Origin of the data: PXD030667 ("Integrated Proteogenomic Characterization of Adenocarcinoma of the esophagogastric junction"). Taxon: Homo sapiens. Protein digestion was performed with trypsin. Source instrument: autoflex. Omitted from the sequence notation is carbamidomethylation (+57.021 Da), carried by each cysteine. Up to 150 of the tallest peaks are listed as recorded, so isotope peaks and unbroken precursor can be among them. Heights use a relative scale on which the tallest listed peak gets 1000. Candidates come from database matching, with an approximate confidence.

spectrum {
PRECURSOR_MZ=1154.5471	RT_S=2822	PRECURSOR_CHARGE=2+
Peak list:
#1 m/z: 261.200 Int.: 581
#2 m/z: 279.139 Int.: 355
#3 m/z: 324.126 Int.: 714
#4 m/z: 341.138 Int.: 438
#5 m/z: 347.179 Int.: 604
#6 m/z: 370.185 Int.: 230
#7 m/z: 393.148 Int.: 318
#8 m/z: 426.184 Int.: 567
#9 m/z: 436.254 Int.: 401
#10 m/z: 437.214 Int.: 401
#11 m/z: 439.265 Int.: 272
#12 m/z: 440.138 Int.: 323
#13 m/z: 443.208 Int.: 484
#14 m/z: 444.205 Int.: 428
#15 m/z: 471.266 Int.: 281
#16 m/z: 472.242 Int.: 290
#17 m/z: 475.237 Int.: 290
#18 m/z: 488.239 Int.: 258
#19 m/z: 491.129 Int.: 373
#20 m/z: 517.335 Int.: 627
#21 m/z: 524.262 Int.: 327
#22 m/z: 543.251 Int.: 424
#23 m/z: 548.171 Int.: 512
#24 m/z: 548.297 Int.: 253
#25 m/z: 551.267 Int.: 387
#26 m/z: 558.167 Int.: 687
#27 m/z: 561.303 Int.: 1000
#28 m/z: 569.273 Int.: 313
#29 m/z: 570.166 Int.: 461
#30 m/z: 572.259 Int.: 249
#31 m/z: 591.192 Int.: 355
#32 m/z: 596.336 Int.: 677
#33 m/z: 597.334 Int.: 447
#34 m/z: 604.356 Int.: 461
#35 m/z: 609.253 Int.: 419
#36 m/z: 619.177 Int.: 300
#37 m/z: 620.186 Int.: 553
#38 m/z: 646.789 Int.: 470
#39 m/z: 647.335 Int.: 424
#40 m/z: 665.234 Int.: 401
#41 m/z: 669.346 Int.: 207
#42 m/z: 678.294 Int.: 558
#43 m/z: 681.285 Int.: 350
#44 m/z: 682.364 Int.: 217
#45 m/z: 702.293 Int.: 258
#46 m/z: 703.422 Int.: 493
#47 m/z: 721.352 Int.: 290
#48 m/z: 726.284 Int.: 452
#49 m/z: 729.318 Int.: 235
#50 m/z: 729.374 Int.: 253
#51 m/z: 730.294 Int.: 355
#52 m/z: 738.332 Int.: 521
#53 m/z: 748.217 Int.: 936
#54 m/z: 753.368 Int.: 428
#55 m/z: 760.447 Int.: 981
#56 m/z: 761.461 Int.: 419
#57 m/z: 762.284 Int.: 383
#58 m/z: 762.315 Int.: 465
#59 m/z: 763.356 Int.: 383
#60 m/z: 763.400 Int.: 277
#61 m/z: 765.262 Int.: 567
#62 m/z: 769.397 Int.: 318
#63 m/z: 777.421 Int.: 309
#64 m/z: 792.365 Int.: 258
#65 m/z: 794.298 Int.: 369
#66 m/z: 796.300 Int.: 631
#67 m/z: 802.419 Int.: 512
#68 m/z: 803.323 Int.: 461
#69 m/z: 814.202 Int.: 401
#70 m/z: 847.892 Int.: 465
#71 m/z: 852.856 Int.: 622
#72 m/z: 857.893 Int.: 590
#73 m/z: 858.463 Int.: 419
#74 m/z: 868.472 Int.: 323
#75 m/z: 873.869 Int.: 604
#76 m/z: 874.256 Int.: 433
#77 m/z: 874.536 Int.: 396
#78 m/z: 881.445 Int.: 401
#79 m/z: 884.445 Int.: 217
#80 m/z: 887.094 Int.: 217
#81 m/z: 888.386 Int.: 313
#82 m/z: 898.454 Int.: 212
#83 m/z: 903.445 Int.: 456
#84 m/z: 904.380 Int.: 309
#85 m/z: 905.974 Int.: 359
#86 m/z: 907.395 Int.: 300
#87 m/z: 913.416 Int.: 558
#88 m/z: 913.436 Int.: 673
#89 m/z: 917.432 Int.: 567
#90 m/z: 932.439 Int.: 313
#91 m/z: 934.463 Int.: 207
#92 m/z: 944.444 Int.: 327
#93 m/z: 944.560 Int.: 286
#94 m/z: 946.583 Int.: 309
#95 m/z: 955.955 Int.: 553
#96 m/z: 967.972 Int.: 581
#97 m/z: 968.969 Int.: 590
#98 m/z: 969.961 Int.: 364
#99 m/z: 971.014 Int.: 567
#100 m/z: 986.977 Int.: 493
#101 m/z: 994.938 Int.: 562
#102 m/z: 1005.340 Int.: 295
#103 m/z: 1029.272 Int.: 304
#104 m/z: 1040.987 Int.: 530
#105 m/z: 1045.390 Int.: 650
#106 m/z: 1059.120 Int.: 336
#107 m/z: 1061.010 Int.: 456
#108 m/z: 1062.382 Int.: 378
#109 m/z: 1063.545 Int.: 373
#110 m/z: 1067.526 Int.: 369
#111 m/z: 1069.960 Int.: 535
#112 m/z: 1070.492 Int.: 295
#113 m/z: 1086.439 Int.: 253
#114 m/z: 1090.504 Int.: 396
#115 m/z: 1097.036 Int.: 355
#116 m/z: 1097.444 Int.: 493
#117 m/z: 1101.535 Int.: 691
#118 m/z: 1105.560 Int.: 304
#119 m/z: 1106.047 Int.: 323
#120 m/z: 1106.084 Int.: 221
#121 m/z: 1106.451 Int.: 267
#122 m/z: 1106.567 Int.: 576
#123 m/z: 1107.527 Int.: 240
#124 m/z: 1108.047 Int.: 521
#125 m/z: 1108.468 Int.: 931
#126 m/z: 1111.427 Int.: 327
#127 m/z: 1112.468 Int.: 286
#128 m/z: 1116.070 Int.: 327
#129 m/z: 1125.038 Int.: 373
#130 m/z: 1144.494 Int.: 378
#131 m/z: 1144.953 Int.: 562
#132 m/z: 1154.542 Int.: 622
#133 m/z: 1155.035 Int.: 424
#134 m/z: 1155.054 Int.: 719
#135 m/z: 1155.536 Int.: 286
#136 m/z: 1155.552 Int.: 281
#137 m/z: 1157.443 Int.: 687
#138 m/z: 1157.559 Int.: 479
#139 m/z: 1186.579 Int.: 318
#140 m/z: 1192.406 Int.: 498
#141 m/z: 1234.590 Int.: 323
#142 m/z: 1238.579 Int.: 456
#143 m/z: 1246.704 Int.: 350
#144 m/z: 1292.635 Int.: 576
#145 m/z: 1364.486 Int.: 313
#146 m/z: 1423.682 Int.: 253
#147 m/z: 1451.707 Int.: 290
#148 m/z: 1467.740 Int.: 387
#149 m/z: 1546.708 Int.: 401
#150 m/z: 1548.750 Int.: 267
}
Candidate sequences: {"AHDS[Phospho]AGEGSLGSSQALGVSSGLLK": "70%", "AHDSAGEGS[Phospho]LGSSQALGVSSGLLK": "10%", "another sequence or form": "20%"}
Assigned peaks for the leading candidate:
760.447  y8
748.217  b7
324.126  b3
517.335  y5
852.856  b18^2
703.422  y7
604.356  y6
803.323  b17^2
874.256  b9-18
1062.382  b11
491.129  b4
794.298  b9-98
1246.704  y13
393.148  b4-98
1364.486  b14
1105.560  precursor-98^2
619.177  b6
907.395  b10-98
1005.340  b10
944.560  y10